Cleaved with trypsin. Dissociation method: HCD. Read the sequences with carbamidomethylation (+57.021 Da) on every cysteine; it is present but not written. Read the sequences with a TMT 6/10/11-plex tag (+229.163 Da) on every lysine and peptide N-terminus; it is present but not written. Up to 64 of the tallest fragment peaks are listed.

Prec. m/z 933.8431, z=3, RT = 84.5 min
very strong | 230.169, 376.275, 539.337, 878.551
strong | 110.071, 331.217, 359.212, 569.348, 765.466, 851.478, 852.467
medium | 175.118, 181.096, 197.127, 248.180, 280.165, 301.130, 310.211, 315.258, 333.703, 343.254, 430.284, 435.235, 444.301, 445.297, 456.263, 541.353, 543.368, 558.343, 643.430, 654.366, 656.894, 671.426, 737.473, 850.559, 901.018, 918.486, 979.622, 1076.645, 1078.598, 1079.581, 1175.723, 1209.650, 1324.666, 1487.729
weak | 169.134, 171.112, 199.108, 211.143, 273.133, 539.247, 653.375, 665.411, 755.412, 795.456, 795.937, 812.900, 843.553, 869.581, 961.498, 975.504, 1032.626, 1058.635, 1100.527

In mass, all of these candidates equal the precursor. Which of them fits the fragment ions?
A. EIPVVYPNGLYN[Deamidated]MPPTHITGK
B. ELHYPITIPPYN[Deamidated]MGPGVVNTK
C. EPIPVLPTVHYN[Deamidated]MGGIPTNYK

EPIPVLPTVHYN[Deamidated]MGGIPTNYK, candidate C. Matched b and y ions: 3 for A, 3 for B and 20 for C.

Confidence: fairly high
Alternatives: EPIPVLPTVHYNMGGIPTN[Deamidated]YK: very low
Matched peaks, assuming the first: whole tag (230.169); y2 (539.337); y1 (376.275); b6 (878.551); y5 (851.478); b3 (569.348); b5 (765.466); b1 (359.212); imm. H (110.071); a1 (331.217); b9 (1175.723); a3 (541.353); y10 (1324.666); int. PT-H2O (181.096); b8 (1076.645); b10²⁺ (656.894); y11 (1487.729); y9 (1209.650); a5 (737.473); int. PTVH (435.235); int. IPV (310.211); int. HY (301.130); b2 (456.263); y8 (1078.598); int. PV (197.127); b15²⁺ (918.486); a6 (850.559); y15²⁺ (961.498); y12²⁺ (812.900); int. PV-CO (169.134); int. HY-CO (273.133); int. PT (199.108); b12²⁺ (795.937); int. GI (171.112); int. PI (211.143); b8-H2O (1058.635); y3 (653.375)